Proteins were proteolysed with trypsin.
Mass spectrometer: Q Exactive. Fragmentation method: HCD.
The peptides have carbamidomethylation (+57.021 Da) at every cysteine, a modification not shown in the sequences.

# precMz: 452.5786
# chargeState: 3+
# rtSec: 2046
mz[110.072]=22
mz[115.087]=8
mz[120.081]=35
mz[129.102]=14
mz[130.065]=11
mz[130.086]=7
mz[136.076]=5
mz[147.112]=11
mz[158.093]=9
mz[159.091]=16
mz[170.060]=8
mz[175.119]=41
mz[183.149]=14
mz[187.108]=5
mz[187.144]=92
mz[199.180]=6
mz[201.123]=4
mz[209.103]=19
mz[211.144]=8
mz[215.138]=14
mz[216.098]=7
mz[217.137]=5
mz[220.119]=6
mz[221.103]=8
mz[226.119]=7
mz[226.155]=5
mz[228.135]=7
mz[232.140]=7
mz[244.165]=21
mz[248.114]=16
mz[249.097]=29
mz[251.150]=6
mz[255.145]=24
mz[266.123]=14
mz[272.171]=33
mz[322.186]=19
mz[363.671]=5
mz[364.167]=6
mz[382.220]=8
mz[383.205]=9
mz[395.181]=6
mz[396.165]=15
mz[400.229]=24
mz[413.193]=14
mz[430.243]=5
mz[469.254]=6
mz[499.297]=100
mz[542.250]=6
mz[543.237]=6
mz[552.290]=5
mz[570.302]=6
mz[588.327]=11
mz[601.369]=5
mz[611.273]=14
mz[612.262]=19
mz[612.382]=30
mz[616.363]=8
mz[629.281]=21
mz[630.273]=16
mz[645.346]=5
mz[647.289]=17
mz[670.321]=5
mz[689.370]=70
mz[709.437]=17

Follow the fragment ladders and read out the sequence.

The precursor ion at m/z 452.5786 carries charge 3+, so its neutral mass is 1354.714 Da.

Starting from water plus a proton (19.018), the y series reads from the C-terminus:
y1 175.119: +156.101 = R
y2 272.171: +97.052 = P
y3 400.229: +128.058 = Q
y4 499.297: +99.068 = V
y5 612.382: +113.085 = L/I
y6 709.437: +97.055 = P
Interval from the last y ion to the full peptide (MH+): 646.28 = a gap (residues unknown)

b series, N-terminal residue first, counted from a proton (1.007):
b2 266.123: +265.116 = a gap (could be H + Q, in either order)
b3 413.193: +147.070 = F
b5 647.289: +234.096 = a gap (could be A + Y, or F + S, or H + P, in either order)

From these steps alone: [gap 265.116]F[gap 234.096]PLVQPR. Read L as L or I.

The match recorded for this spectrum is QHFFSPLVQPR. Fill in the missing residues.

QH weighs 265.117, for the gap of 265.116.
FS weighs 234.100, for the gap of 234.096.
Total: 1354.715 Da calculated, 1354.714 Da from the precursor.

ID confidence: confident
Fragment assignments:
* 175.12 = y1
* 272.17 = y2
* 400.23 = y3
* 499.30 = y4
* 612.38 = y5
* 709.44 = y6
* 266.12 = b2
* 413.19 = b3
* 647.29 = b5
* 158.09 = y1-17
* 255.15 = y2-17
* 382.22 = y3-18
* 383.21 = y3-17
* 248.11 = b2-18
* 249.10 = b2-17
* 395.18 = b3-18
* 396.17 = b3-17
* 542.25 = b4-18
* 543.24 = b4-17
* 629.28 = b5-18
* 363.67 = b6-18(2+)
* 183.15 = int PL-28
* 211.14 = int PL
* 226.12 = int QP
* 228.14 = int VQ
* 110.07 = imm H
* 120.08 = imm F